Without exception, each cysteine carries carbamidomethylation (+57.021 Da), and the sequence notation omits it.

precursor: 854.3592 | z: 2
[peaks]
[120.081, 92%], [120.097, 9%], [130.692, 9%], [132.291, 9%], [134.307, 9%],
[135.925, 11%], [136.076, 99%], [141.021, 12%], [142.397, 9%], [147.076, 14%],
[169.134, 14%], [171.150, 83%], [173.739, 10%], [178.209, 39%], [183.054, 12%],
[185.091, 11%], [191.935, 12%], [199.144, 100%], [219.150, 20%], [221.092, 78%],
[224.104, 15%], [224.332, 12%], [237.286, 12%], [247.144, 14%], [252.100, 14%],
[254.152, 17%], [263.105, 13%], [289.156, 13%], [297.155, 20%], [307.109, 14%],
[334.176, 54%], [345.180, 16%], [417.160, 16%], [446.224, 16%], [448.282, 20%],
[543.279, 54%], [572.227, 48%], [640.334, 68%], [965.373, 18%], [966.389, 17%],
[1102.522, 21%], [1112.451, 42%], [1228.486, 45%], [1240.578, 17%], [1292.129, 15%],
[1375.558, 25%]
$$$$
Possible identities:
- YGLFDFEYTHQCQ: very high, 99%
Mods: only the fixed ones | Formula: C78H102N18O24S | Backbone bonds with an ion: 7 of 12 | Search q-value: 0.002 | Specificity: one end was not made by the enzyme | Order not shown by the fragments: Y1-G2, F4-D5, E7-T9, H10-Q11
Peaks accounted for: y1 147.076; y2 307.109; y4 572.227; y7 965.373; y8 1112.451; b2 221.092; b3 334.176; Imm-F 120.081; Imm-Y 136.076

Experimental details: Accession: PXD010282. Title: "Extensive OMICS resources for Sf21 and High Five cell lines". The study's record names Spodoptera frugiperda and Trichoplusia ni. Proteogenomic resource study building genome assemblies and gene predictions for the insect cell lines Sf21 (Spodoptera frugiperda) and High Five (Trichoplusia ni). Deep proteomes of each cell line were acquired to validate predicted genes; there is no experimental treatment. Sample details: strain: High Five; material: cells; extract: tryptic peptides, high pH reversed-phase prefractionated; method: MaxQuant Andromeda peak list, HCD FTMS. Digested with trypsin. Fragments with a clear isotope pattern were recalculated as singly charged ions.